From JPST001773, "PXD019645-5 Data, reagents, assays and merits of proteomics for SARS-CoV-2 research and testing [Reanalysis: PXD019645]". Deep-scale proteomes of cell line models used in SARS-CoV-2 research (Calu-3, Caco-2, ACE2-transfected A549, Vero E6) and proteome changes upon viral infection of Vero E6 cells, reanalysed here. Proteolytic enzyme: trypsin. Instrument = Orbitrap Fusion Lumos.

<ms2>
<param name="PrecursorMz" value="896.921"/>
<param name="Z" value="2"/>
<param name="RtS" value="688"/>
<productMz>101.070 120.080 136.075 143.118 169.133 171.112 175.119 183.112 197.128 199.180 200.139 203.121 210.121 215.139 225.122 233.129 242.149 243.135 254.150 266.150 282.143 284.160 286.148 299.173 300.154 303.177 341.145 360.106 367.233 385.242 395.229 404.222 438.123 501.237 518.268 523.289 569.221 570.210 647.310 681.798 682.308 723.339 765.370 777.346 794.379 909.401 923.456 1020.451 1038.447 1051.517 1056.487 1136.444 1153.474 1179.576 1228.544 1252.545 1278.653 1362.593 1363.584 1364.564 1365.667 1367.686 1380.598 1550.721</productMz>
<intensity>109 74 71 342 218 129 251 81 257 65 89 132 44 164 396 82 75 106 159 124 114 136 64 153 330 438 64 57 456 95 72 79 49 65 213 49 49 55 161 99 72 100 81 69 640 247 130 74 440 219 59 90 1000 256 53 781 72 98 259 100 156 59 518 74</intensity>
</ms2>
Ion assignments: 175.119 -> y1; 303.177 -> y2; 404.222 -> y3; 518.268 -> y4; 647.310 -> y5; 794.379 -> y6; 909.401 -> y7; 1038.447 -> y8; 1153.474 -> y9; 1252.545 -> y10; 1380.598 -> y11; 1550.721 -> y13; 243.135 -> b2; 300.154 -> b3; 286.148 -> y2-NH3; 501.237 -> y4-NH3; 777.346 -> y6-NH3; 1136.444 -> y9-NH3; 1362.593 -> y11-H2O; 1363.584 -> y11-NH3; 681.798 -> y11-H2O++; 225.122 -> b2-H2O; 282.143 -> b3-H2O; 395.229 -> b4-H2O; 523.289 -> b5-H2O; 215.139 -> a2; 143.118 -> internal-LG-CO; 171.112 -> internal-LG; 242.149 -> internal-IQ; 299.173 -> internal-GIQ; 360.106 -> internal-DED; 101.070 -> Imm-Q; 120.080 -> Imm-F
Sequence: ELGIQVDEDFENTQR (firm)
Elemental formula: C75H117N21O30 | Theoretical neutral mass: 1791.8275 Da | Share of listed intensity explained: 68% | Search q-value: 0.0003 | Neutral mass: 1791.827 Da